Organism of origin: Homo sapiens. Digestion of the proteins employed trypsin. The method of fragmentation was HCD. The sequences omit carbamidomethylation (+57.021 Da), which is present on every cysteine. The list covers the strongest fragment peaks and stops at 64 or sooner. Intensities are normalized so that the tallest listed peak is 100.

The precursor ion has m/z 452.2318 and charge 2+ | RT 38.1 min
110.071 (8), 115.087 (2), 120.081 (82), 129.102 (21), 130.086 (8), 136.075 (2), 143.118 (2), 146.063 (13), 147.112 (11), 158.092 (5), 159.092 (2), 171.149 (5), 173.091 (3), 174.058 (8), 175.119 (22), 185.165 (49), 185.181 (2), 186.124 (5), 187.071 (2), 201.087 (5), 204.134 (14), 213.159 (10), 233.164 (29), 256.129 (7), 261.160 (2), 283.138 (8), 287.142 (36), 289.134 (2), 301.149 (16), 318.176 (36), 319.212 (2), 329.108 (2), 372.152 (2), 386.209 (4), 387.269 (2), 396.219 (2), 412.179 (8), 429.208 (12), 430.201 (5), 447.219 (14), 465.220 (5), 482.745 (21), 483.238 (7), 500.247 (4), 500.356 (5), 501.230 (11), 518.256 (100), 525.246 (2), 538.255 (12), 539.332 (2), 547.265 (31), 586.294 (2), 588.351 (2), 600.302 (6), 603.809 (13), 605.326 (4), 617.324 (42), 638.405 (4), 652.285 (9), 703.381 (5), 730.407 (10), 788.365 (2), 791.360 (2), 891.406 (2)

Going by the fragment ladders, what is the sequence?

At charge 2+, a precursor m/z of 452.2318 gives a neutral mass of 902.449 Da.

Here is the y series, read from the C-terminus and starting from water plus a proton (19.018):
y1 147.112: +128.094 = K
y2 204.134: +57.022 = G
y3 318.176: +114.042 = N
y4 447.219: +129.043 = E
y5 518.256: +71.037 = A
y6 617.324: +99.068 = V
y7 730.407: +113.083 = L/I
Mass difference, last y ion to MH+: 173.05 = M with the terminal +42.01

Take a proton (1.007) as the start and read the b series from the N-terminus:
b1 174.058: +173.051 = M with the terminal +42.01
b2 287.142: +113.084 = L/I
b3 386.209: +99.067 = V
b5 586.294: +200.085 = a gap that fits A + E (order open)
Between the last b ion and the whole peptide (MH+ - H2O): 299.15 = a gap that fits L/I + W (order open)

Peptide match (ac)-MLVAENGK; calc. mass 902.453 Da. These steps cannot tell L from I.

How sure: secure
Interpreted peaks: 129.102 y1-H2O; 130.086 y1-NH3; 146.063 a1; 147.112 y1; 173.091 internal-AE-CO; 174.058 b1; 185.165 internal-LV-CO; 186.124 y2-H2O; 201.087 internal-AE; 204.134 y2; 213.159 internal-LV; 287.142 b2; 301.149 y3-NH3; 318.176 y3; 372.152 internal-AENG; 386.209 b3; 429.208 y4-H2O; 447.219 y4; 500.247 y5-H2O; 501.230 y5-NH3; 518.256 y5; 586.294 b5; 600.302 y6-NH3; 617.324 y6; 730.407 y7